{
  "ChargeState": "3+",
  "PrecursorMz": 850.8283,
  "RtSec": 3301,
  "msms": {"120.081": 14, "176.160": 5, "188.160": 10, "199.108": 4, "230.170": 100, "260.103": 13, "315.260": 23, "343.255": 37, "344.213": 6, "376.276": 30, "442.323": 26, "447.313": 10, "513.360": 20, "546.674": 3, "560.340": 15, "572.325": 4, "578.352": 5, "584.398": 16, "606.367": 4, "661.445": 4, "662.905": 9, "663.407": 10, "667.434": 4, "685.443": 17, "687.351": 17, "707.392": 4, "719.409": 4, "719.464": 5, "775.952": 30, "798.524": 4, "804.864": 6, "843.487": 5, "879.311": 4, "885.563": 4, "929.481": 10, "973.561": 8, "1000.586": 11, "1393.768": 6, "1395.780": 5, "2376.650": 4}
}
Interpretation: [TMT6plex]-IVAATLSDPELFK[TMT6plex]EW[Oxidation]K[TMT6plex] [probable, 90%]
PTMs: a TMT 6/10/11-plex tag on the N-terminus, a TMT 6/10/11-plex tag on K13, oxidation on W15 and a TMT 6/10/11-plex tag on K16
Formula: C111[13C]12H195N22[15N]3O32
Monoisotopic mass: 2549.4714 Da
Precursor mass error: -3.2 ppm
Source protein: Aspartate aminotransferase, cytoplasmic (Got1, P05201)
Residues: 306-321
Observed mass: 2549.463 Da
Order taken from the database: P9-E10, F12-K13
Peak assignments:
230.17: intact tag
343.26: b1
376.28: y1
775.95: y8++
442.32: b2
315.26: a1
513.36: b3
685.44: b5
584.40: b4
560.34: y2-H2O
120.08: F immonium
1000.59: b8
663.41: y6++ iso1
662.91: y6++
973.56: int(PELFK[TMT6plex]E)
578.35: y2
667.43: b5-H2O
798.52: b6
707.39: y3
606.37: y5++
885.56: b7

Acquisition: The analysed material came from Mus musculus. The sample: strain: C57BL/6 background; material: tibialis anterior muscle; health: mixed: healthy and Duchenne muscular dystrophy models; multiplexed genotypes: wild type, mdx, mdx52 (3 mice each); fraction: IEF fraction 69. The proteins were cleaved with trypsin. Mass spectrometer Q Exactive, fragmentation HCD.